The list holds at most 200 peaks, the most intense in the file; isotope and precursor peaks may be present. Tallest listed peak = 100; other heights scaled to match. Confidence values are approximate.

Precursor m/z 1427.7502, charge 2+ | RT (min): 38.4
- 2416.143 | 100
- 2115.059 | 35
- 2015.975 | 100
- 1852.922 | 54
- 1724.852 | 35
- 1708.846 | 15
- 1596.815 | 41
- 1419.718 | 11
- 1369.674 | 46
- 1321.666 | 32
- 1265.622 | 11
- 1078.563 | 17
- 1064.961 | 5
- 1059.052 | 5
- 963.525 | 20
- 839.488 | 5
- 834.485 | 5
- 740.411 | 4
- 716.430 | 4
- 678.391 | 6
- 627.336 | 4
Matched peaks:
- 2015.98: y16
- 2416.14: y20
- 1852.92: y15
- 1369.67: y11
- 1596.82: y13
- 2115.06: y17
- 1724.85: y14
- 1321.67: y22²⁺
- 963.53: y8
- 1078.56: y9
- 678.39: y6
- 834.49: y7
- 839.49: b8
- 740.41: b7
Proposed sequence: LVLLGDEVYQQNIYQDERPFISSK - 90%
Modifications: none | Share of listed intensity explained: 90% | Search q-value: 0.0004 | Measured neutral mass: 2853.486 Da | Order not shown by the fragments: L1-V2, G5-E7, N12-I13, Y14-Q15, P19-K24

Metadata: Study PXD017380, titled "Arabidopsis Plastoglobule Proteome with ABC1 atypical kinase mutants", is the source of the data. Sample origin: Arabidopsis thaliana. Experimental condition: strain: Col-0; time: 2.5 weeks growth; medium: soil, 16 hour photoperiod. Enzyme used for proteolysis: trypsin. Measured on Q Exactive.